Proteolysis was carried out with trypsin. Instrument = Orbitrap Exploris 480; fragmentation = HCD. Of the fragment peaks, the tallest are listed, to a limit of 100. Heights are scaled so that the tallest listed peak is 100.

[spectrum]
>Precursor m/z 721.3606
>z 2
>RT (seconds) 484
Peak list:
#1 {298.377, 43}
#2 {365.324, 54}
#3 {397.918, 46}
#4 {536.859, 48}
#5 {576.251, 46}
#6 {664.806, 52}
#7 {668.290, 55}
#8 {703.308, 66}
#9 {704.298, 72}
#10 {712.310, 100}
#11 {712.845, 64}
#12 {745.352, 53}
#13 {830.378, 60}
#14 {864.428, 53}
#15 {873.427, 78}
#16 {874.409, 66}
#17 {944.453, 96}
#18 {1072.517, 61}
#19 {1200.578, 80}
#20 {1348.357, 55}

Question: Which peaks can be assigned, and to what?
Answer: 664.806: y11++; 712.845: prec-NH3++; 745.352: y6; 873.427: y7; 944.453: y8; 1072.517: y9; 1200.578: y10

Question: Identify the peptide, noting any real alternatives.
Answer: LQQQAQQANQER, probability 0.99

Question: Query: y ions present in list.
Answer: y6, y7, y8, y9, y10 and y11.